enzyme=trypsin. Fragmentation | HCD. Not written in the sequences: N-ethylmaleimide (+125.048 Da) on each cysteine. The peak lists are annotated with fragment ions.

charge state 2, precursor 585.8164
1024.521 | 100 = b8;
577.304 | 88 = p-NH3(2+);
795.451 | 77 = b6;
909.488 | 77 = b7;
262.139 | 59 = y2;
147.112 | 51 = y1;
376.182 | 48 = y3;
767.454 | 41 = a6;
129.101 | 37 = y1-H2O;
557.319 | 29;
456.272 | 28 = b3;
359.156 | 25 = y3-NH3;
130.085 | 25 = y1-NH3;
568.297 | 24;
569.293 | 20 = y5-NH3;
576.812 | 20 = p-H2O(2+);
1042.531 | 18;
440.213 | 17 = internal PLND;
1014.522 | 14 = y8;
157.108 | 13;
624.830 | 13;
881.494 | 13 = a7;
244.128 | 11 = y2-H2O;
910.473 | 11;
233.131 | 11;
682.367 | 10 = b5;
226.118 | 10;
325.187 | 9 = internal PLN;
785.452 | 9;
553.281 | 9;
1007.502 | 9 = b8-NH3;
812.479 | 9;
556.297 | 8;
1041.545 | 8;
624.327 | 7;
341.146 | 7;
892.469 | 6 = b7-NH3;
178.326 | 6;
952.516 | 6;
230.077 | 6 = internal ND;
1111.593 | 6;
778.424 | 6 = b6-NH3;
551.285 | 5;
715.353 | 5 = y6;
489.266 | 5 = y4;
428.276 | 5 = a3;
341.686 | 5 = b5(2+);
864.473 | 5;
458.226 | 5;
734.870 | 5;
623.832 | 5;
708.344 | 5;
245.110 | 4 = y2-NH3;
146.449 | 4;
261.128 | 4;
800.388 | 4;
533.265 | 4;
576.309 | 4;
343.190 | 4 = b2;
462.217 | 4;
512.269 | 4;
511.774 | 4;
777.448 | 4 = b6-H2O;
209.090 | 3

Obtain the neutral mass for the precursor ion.
It is 1169.618 Da, since (m/z − 1.00728) × 2 gives that value.

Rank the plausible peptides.
RWLEPLNDK, probability 99%

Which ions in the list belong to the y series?
y1, y2, y3, y4, y6 and y8.

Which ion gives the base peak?
m/z 1024.521 is labelled b8, which refers to the first 8 residues (RWLEPLND), charge 1+.